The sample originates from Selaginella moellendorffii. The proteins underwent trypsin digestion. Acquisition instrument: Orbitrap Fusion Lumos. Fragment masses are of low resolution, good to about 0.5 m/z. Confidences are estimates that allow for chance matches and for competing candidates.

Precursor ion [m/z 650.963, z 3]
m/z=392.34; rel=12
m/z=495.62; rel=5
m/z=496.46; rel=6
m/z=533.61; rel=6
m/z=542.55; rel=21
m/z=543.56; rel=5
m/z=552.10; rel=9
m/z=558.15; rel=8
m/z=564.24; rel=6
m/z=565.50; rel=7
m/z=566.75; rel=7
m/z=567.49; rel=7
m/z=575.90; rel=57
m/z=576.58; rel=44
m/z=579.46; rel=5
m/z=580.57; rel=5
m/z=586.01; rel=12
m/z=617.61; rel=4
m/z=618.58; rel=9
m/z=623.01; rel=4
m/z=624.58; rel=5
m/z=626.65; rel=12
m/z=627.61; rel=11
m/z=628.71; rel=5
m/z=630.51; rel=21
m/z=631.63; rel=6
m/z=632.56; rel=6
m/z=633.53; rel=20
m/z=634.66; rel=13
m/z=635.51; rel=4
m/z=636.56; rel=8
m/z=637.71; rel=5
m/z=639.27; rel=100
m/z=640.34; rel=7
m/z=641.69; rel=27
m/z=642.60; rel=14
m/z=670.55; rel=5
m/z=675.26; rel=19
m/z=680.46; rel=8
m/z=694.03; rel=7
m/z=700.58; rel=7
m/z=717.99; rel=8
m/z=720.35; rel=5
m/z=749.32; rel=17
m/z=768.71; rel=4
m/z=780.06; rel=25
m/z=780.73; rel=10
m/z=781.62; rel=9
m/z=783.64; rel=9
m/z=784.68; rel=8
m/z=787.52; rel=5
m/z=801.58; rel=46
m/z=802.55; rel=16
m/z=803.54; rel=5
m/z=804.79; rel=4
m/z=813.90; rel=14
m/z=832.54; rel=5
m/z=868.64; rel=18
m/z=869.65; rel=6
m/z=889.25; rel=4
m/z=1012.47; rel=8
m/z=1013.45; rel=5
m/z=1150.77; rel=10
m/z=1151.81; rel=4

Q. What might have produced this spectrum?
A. YHSNPTTPNASTDFGWR (high)

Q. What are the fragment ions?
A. 542.55 is b10^2; 565.50 is y4; 575.90 is y10^2; 586.01 is b11^2; 626.65 is y11^2; 636.56 is b12^2; 680.46 is y5; 694.03 is b13^2; 700.58 is b6; 783.64 is b7-H2O; 801.58 is b7; 802.55 is b7 iso1; 868.64 is y7; 869.65 is y7 iso1; 889.25 is b16^2; 1012.47 is b9; 1013.45 is b9 iso1; 1150.77 is y10; 1151.81 is y10 iso1